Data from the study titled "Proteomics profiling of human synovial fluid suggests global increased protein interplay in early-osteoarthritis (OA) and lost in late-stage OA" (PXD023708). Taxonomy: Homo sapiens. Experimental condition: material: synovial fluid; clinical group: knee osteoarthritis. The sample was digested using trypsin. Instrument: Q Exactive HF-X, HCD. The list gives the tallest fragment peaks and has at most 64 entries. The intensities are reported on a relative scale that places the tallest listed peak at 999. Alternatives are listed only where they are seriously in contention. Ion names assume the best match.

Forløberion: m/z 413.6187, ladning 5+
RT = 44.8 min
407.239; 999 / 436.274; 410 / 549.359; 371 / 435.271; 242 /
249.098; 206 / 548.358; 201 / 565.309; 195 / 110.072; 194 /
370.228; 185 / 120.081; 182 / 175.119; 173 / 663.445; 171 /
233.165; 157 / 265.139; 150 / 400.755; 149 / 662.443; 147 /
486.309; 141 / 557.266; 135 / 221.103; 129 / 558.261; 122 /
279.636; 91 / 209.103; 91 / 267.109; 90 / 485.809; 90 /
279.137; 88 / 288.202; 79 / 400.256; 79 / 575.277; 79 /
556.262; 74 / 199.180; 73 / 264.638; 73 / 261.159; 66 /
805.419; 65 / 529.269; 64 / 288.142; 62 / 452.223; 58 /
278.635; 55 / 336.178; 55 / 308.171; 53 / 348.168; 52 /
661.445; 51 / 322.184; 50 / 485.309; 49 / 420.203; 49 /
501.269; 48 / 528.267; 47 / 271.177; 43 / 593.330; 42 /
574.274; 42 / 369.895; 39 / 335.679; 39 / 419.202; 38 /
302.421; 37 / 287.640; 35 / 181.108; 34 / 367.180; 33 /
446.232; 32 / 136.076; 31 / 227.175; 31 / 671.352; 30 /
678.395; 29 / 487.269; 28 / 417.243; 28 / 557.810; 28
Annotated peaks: Imm-H at 110.072, Imm-Y at 136.076, y1 at 175.119, a2 at 181.108, b2 at 209.103, y2-NH3 at 271.177, y2 at 288.202, b3 at 308.171, y3 at 417.243, b9^2 at 501.269, b10^2 at 557.810, b11^2 at 593.330
Peptide: AHVDALRTHLAPYSDELR, probability 0.90
Bonds covered: 8 of 17; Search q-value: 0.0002; Taxon: Homo sapiens